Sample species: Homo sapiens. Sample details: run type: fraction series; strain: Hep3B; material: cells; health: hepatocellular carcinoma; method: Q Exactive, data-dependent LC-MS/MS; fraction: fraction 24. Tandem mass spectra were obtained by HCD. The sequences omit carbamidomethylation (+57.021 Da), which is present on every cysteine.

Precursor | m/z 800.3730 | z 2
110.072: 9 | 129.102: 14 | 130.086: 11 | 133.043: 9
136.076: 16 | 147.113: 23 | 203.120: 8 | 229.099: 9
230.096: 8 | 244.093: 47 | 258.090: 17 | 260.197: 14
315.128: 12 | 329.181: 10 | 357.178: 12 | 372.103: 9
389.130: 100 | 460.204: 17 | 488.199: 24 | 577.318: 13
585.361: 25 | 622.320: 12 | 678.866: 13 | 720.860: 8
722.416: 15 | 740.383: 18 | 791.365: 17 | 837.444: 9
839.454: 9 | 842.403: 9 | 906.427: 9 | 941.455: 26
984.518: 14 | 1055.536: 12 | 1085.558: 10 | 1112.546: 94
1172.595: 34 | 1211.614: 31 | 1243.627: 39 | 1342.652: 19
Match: CPMVGSEVYSTEIK, probability 0.99
Modifications: only the fixed ones; Elemental formula: C68H110N16O24S2; Share of listed intensity explained: 58%; Bond coverage: 8 of 13; Protein match: RuvB-like 1 (RUVBL1, Q9Y265); Position in protein: 94-107; Protein's organism: Homo sapiens; Observed mass: 1598.731 Da; Order not shown by the fragments: C1-P2, G5-E7, S10-E12
Identified fragments: y1 (147.113); y2 (260.197); y5 (577.318); y6 (740.383); y7 (839.454); y10 (1112.546); y11 (1211.614); y12 (1342.652); b2 (258.090); b3 (389.130); b4 (488.199); y1-H2O (129.102); y1-NH3 (130.086); a1 (133.043); a2 (230.096); a4 (460.204); precursor-H2O++ (791.365); int(PM) (229.099); Y immonium (136.076)
Looks chimeric with: GGEIASTFDHPELVK, charge 2, m/z 800.40; its peaks: b3 (244.093); b4 (357.178); y5 (585.361); y6 (722.416); y7 (837.444); y8 (984.518); y9 (1085.558); y10 (1172.595); y11 (1243.627)